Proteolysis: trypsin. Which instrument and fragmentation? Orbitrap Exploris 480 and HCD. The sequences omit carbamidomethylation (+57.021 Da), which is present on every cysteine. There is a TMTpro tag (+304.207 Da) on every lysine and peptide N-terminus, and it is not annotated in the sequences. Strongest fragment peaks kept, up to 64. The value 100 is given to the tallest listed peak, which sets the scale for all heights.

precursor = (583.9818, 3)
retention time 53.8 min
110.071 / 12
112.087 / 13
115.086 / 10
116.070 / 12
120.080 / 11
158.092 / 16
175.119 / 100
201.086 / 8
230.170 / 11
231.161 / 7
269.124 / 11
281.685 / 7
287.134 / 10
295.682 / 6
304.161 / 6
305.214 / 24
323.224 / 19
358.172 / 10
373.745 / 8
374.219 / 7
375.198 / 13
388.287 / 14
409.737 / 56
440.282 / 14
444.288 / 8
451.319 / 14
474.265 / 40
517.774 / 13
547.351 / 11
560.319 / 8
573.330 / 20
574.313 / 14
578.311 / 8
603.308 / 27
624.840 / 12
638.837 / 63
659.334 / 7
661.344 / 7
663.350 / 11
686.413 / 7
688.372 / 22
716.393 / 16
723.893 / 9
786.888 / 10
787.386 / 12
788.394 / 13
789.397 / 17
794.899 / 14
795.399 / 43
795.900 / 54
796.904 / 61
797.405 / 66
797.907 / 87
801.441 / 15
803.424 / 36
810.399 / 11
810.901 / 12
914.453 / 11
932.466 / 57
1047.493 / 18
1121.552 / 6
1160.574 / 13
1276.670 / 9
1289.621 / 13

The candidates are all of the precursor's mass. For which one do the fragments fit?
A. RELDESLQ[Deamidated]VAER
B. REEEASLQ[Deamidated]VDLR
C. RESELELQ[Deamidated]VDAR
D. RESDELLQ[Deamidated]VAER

A, RELDESLQ[Deamidated]VAER. b and y ions matched in the spectrum: 20 for A, 5 for B, 5 for C and 16 for D.

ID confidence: 0.99
Annotation: {"imm(R-NH3)": 112.087, "y1-NH3": 158.092, "y1": 175.119, "AE internal": 201.086, "b1(2+)": 231.161, "y2-NH3": 287.134, "b2(2+)": 295.682, "y2": 304.161, "tag ion": 305.214, "y3-NH3": 358.172, "y3": 375.198, "b4(2+)": 409.737, "y4": 474.265, "b6(2+)": 517.774, "b2-NH3": 573.330, "b7(2+)": 574.313, "y5": 603.308, "b8(2+)": 638.837, "b3-NH3": 686.413, "b9(2+)": 688.372, "y6": 716.393, "b10(2+)": 723.893, "b4-NH3": 801.441, "y7": 803.424, "y8-H2O": 914.453, "y8": 932.466, "y9": 1047.493, "y10": 1160.574, "b8": 1276.670, "y11": 1289.621}